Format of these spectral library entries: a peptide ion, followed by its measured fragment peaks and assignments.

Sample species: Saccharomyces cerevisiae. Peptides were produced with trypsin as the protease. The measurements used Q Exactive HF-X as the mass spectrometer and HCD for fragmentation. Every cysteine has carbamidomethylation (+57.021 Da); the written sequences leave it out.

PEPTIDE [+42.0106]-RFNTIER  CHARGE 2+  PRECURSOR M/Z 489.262
69.89 <2>
70.07 <12>
72.08 <3>
74.06 <2> = imm. T
75.58 <2>
84.08 <6>
86.09 <3>
86.10 <25> = imm. L/I
87.06 <2> = imm. N
87.08 <2>
102.06 <5> = imm. E
102.09 <2>
107.66 <2>
109.04 <2>
110.07 <2>
110.84 <2>
112.08 <23>
112.09 <13> = imm. R-NH3
116.07 <7>
120.08 <3> = imm. F
129.10 <4>
130.99 <2>
136.08 <3>
140.07 <5>
140.08 <7>
149.20 <2>
150.39 <2>
154.06 <3>
157.10 <4>
158.09 <13> = y1-NH3
175.12 <100> = y1
199.12 <11> = b1
199.14 <2>
213.14 <3>
214.91 <6>
214.94 <9>
215.12 <26>
221.13 <2>
226.12 <4>
227.10 <2>
241.13 <3>
243.11 <16>
246.13 <4>
251.12 <3>
252.10 <3>
259.14 <4>
261.17 <10>
267.14 <2>
269.13 <12>
281.29 <2>
287.14 <14> = y2-NH3
304.16 <7> = y2
308.16 <2>
357.16 <7>
400.98 <6>
404.28 <3>
417.24 <9> = y3
418.99 <11>
428.72 <5>
429.21 <12>
430.21 <3>
437.72 <12>
438.23 <11>
450.73 <3>
458.74 <15>
459.74 <16>
467.25 <10>
471.74 <50>
475.43 <2>
480.26 <19> = precursor-H2O++
480.75 <42> = precursor-NH3++
503.67 <3>
518.29 <13> = y4
526.24 <3>
561.27 <13> = b4
572.30 <4>
614.33 <3> = y5-H2O
615.31 <7> = y5-NH3
628.20 <2>
632.34 <38> = y5
632.45 <4>
646.37 <6> = a5
674.36 <15> = b5
775.40 <13>
776.41 <6>
779.40 <32> = y6
803.41 <34> = b6
821.42 <8>
833.41 <3>
918.47 <8>
How sure: 85%

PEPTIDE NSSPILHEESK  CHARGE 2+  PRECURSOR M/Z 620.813
86.10 <13> = imm. L/I
87.06 <9> = a1
88.04 <7>
102.05 <4> = imm. E
110.07 <10> = imm. H
115.05 <6>
120.08 <4>
129.07 <8>
129.10 <20> = y1-H2O
130.09 <9> = y1-NH3
136.08 <6>
147.11 <16> = y1
157.06 <12>
159.51 <4>
167.05 <4>
174.09 <36> = a2
183.15 <16> = internal PI-CO
184.07 <12> = b2-H2O
184.47 <4>
185.06 <9> = b2-NH3
185.09 <4> = internal SP
202.08 <97> = b2
211.14 <13> = internal PI
213.09 <14>
214.98 <17>
215.01 <9>
216.14 <4> = y2-H2O
226.02 <12>
234.15 <27> = y2
242.01 <13>
251.09 <3>
253.09 <8>
254.08 <6>
271.10 <24> = b3-H2O
280.16 <6>
289.11 <7> = b3
324.23 <5> = internal PIL
345.18 <5> = y3-H2O
363.19 <5> = y3
392.23 <4>
467.76 <5> = y8-H2O++
476.76 <54> = y8++
492.23 <10> = y4
511.27 <20> = y9-H2O++
520.28 <30> = y9++
544.77 <6>
557.33 <10>
563.79 <8> = y10++
590.33 <9> = internal PILHE
603.29 <6>
611.27 <8> = y5-H2O
611.83 <6>
612.32 <12>
629.29 <43> = y5
677.36 <6>
719.37 <13> = internal PILHEE
742.37 <48> = y6
788.39 <4>
806.40 <9>
855.45 <12> = y7
856.46 <7>
952.51 <100> = y8
1007.48 <5> = b9
1039.55 <27> = y9
1192.67 <4>
How sure: 99%